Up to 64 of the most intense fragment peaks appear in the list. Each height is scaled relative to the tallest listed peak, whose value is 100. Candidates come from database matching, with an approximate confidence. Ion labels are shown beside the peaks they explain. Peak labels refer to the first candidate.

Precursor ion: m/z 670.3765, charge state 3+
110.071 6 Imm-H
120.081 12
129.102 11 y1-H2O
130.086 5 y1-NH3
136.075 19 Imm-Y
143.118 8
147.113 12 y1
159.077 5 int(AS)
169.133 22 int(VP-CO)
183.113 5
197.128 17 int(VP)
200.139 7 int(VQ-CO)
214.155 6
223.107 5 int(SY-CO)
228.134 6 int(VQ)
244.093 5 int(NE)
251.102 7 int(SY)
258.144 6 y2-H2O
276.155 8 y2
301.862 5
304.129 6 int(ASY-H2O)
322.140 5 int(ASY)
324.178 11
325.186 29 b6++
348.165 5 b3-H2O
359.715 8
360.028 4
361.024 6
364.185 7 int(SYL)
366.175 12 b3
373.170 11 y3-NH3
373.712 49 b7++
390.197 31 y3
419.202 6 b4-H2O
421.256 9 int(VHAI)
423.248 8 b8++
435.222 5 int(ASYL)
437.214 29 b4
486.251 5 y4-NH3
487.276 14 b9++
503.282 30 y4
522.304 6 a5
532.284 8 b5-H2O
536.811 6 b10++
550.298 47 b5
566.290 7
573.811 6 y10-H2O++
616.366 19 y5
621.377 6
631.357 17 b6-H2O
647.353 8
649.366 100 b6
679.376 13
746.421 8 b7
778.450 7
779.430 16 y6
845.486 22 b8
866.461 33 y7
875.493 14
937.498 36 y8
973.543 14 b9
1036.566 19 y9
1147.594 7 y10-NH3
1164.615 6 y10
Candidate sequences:
1. EVHAIVPVQVASYLLNEK (prob. 0.99)
Calculated mass: 2008.0993 Da | Intensity explained: 86% | Precursor neutral mass: 2008.108 Da | Residues whose order the peaks leave open: E1-H3

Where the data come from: Digestion of the proteins employed trypsin. Fragment spectra were generated by HCD and measured on Q Exactive.